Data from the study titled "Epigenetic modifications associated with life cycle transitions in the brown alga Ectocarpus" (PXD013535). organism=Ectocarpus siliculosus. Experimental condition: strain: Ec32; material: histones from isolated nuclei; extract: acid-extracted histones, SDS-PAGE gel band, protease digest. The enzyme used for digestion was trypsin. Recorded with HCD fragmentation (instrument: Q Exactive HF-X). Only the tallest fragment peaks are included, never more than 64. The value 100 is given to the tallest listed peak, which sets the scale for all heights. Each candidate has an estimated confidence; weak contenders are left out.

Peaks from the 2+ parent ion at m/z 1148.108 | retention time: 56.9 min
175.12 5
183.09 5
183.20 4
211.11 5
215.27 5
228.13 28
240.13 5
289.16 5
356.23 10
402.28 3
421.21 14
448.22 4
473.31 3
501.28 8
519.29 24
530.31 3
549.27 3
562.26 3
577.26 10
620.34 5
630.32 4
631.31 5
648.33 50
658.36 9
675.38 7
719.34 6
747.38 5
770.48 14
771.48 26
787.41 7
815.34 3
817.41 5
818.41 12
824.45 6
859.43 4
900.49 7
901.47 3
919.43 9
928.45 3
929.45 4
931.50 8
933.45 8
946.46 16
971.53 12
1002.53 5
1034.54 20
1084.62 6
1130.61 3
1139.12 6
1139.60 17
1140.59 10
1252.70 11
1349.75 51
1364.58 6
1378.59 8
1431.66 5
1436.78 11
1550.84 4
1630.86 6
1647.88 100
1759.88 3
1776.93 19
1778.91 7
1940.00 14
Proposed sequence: VQKYEPNSPPALALEQQINR (99%)
Mods: none; Theoretical neutral mass: 2294.2019 Da; Taxon: Ectocarpus siliculosus; Measured neutral mass: 2294.201 Da
Peak labels:
1647.88: y15
1349.75: y12
648.33: b5
228.13: b2
519.29: b4
1034.54: y18 2+
1776.93: y16
1139.60: p-NH3 2+
946.46: b8
1940.00: y17
421.21: int KYE
971.53: y8
1436.78: y13
1252.70: y11
356.23: b3
658.36: y5
501.28: b4-H2O
900.49: y7
675.38: y12 2+
787.41: y6
824.45: y15 2+
1084.62: y9
1630.86: y15-NH3
631.31: b5-NH3
211.11: b2-NH3
175.12: y1
289.16: y2
620.34: a5
630.32: b5-H2O
859.43: b7
1550.84: y14
549.27: int QKYE
1759.88: y16-NH3
530.31: y4
928.45: b8-H2O